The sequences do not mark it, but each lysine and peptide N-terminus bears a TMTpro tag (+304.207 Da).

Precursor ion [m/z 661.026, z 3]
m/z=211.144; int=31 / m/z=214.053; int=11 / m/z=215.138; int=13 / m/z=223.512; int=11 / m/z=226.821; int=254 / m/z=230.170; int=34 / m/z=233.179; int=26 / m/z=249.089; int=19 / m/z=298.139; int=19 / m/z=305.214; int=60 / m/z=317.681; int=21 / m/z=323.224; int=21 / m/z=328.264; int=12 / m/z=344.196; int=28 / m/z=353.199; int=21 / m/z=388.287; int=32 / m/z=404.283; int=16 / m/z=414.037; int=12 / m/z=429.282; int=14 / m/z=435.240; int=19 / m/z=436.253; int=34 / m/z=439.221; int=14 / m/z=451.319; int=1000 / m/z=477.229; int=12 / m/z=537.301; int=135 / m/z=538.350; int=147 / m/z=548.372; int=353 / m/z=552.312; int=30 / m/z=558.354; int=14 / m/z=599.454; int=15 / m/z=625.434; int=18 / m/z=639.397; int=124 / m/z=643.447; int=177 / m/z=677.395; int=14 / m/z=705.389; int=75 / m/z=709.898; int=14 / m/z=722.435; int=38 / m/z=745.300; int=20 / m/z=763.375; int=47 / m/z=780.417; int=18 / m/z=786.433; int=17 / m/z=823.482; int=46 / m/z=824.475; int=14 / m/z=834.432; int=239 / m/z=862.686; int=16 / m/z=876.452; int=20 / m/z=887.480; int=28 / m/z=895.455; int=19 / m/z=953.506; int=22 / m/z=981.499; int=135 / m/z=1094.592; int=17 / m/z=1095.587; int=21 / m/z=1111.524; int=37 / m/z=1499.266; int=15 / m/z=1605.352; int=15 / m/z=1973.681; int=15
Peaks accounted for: {"215.14": "internal-IT", "249.09": "internal-TM[+15.9949]", "298.14": "internal-PAE", "305.21": "intact tag", "435.24": "y5-18^2", "436.25": "b1", "451.32": "y1", "537.30": "b2", "538.35": "y2", "639.40": "y3", "677.40": "a4", "705.39": "b4", "722.44": "y4-64", "786.43": "y4", "823.48": "y5-64", "834.43": "b5", "887.48": "y5", "953.51": "a6", "981.50": "b6", "1094.59": "b7", "1095.59": "b7 iso1"}
Best hit: MTPAEFITM[+15.9949]TSK (99%)
PTMs: oxidation on M9; Formula: C75[13C]14H147N15[15N]4O26S2; Monoisotopic mass: 1980.0557 Da; Bonds covered: 10 of 11; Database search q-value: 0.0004; Protein match: Tyrosine--tRNA ligase (tyrS, Q6MNQ2); Position in protein: 133-144; Taxon: Bdellovibrio bacteriovorus; Residues whose order the peaks leave open: P3-A4

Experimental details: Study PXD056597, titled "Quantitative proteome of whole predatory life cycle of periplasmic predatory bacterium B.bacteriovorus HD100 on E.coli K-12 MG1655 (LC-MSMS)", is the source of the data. The sample was sourced from Bdellovibrio bacteriovorus HD100. The sample: strain: HD100 and K-12 MG1655; material: cell pellet; genotype: wild type; medium: Ca/HEPES buffer. The proteins underwent trypsin digestion. Acquisition instrument: Orbitrap Fusion Lumos.